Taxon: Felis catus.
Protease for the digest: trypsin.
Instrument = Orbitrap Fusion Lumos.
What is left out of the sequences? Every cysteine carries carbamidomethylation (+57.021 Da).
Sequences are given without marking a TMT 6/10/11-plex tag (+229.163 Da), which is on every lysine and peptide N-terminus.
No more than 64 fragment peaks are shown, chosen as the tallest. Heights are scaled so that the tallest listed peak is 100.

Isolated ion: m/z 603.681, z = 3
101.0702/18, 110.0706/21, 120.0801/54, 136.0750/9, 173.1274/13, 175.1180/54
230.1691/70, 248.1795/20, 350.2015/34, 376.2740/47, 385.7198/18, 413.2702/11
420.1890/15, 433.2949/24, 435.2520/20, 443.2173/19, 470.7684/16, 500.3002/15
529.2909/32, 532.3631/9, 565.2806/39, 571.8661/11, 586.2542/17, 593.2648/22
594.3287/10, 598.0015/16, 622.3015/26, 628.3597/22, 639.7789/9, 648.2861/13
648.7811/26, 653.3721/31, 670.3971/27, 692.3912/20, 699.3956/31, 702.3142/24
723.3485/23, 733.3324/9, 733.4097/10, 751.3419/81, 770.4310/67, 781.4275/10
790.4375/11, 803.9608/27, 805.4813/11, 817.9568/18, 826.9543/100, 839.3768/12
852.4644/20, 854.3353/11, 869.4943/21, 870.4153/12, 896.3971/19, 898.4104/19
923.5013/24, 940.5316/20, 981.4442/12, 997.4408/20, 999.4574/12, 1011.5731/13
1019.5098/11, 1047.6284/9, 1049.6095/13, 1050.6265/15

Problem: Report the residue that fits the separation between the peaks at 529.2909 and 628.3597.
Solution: A residue mass of 99.0684, that of valine (V), matches the observed gap of 99.0688.

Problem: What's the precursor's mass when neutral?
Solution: Computed: 1808.021 Da. Method: (m/z − 1.00728) × 3.

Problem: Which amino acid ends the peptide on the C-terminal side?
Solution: It is arginine (R).

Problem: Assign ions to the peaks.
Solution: 101.0702 is imm Q; 175.1180 is y1; 230.1691 is cleaved tag; 435.2520 is y7^2+; 470.7684 is y8^2+; 529.2909 is b3; 598.0015 is prec-17^3+; 628.3597 is b4; 653.3721 is y5-17; 670.3971 is y5; 699.3956 is b5; 733.4097 is y14^2+; 770.4310 is b6; 781.4275 is y6-17; 817.9568 is b14^2+; 852.4644 is b7-17; 869.4943 is b7; 923.5013 is b8-17; 940.5316 is b8; 1011.5731 is b9

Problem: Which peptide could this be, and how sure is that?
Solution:
#1 NANVAAVAAQPLRER [near certain, 99%]

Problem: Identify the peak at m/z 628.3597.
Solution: m/z 628.3597 = b4; the first 4 residues (NANV), charge 1+.